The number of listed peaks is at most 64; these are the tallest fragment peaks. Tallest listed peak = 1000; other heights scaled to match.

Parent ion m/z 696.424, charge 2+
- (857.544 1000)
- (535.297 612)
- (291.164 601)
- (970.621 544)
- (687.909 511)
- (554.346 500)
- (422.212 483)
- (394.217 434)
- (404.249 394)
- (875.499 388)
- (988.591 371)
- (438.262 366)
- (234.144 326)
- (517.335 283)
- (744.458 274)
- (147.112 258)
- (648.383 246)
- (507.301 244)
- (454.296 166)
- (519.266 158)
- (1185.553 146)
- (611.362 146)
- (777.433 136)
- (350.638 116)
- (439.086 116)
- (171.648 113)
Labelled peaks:
m/z 147.11: y1
m/z 234.14: y2
m/z 291.16: y3
m/z 394.22: a4
m/z 404.25: y4
m/z 422.21: b4
m/z 438.26: b8++
m/z 507.30: a5
m/z 517.34: y5
m/z 535.30: b5
m/z 554.35: y10++
m/z 611.36: y11++
m/z 648.38: b6
m/z 687.91: precursor-NH3++
m/z 744.46: y7
m/z 857.54: y8
m/z 875.50: b8
m/z 970.62: y9
m/z 988.59: b9
Leading candidate: LGNHIIQVLLGSK (prob. 0.99)
Theoretical neutral mass: 1390.8296 Da; Intensity explained: 89%; Cleavages seen: 10 of 12; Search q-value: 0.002; Protein's organism: Caenorhabditis elegans; Observed mass: 1390.833 Da; Cleavage: one end was not made by the enzyme; Residues whose order the peaks leave open: L1-G2, Q7-V8

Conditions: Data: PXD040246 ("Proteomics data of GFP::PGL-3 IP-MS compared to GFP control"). The analysed material came from Caenorhabditis elegans. Protein digestion was performed with trypsin. Which instrument and fragmentation? Orbitrap Exploris 480 and HCD.